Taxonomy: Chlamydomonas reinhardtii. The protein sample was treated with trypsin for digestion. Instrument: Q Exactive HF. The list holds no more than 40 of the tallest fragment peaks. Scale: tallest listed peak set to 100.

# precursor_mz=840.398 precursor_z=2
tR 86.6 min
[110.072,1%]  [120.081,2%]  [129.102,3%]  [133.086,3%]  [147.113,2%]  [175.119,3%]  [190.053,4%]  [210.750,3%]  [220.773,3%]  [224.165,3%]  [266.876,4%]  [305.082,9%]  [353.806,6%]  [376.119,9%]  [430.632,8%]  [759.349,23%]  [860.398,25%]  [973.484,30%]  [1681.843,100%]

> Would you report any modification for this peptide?
Yes, the peptide has acetylation on the N-terminus and oxidation on M1.

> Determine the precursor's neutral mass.
The m/z less the proton mass (1.00728), all multiplied by 2, is 1678.781 Da.

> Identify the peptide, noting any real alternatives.
(ac)-M(ox)DAFALLTGGAHFDR
Match probability: 99%
Other candidates: none

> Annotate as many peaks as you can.
- y1, 175.12
- y7, 759.35
- y8, 860.40
- y9, 973.48
- b1, 190.05
- b2, 305.08
- b3, 376.12
- imm. H, 110.07
- imm. F, 120.08

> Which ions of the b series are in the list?
b1, b2 and b3.

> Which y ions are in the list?
y1, y7, y8 and y9.